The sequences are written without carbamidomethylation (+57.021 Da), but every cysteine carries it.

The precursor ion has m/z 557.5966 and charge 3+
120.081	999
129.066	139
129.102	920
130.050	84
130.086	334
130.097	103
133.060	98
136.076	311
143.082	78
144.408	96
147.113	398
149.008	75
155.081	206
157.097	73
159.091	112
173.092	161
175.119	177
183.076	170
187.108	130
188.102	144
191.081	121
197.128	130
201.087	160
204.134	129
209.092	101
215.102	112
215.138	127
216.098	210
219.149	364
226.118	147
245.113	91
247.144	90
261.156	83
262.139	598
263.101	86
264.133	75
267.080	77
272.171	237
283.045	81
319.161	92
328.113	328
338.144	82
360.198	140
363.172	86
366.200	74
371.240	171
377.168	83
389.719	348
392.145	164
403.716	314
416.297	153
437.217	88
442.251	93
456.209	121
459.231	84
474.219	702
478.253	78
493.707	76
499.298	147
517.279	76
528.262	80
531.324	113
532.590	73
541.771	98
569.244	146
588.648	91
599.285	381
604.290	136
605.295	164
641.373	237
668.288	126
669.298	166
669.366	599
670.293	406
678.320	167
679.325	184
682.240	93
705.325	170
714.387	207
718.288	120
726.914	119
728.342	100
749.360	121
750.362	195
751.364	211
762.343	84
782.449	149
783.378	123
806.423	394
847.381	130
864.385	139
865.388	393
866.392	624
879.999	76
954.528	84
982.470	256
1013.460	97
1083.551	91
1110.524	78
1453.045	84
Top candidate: SQSRPLHFEDPDDK
Estimated probability: 99%
Other possibilities: none
PTMs: none; Calculated monoisotopic mass: 1669.7696 Da; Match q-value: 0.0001; Source protein: Apolipoprotein B (APOB, A0A671VIR8); Observed mass: 1669.768 Da; Residues whose order the peaks leave open: S1-Q2, S3-R4, P5-L6
Identified fragments:
- Imm-F, 120.081
- y1-H2O, 129.102
- y4, 474.219
- b6, 669.366
- y2, 262.139
- y1, 147.113
- b7, 806.423
- b10++, 599.285
- y1-NH3, 130.086
- int(DPD), 328.113
- b7++, 403.716
- a6, 641.373
- b2, 216.098
- b12++, 705.325
- int(FED), 392.145
- a2, 188.102
- y4-H2O, 456.209
- y6, 718.288
- y12++, 728.342
- b9++, 541.771
- y2-NH3, 245.113
- b4, 459.231
- y3, 377.168

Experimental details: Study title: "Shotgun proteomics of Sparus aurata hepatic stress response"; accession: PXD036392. The sample analysed here came from Sparus aurata. The sample: material: liver; trial: overcrowding; time: 54 days. Peptides were generated by digestion with trypsin. The spectra were recorded on Q Exactive.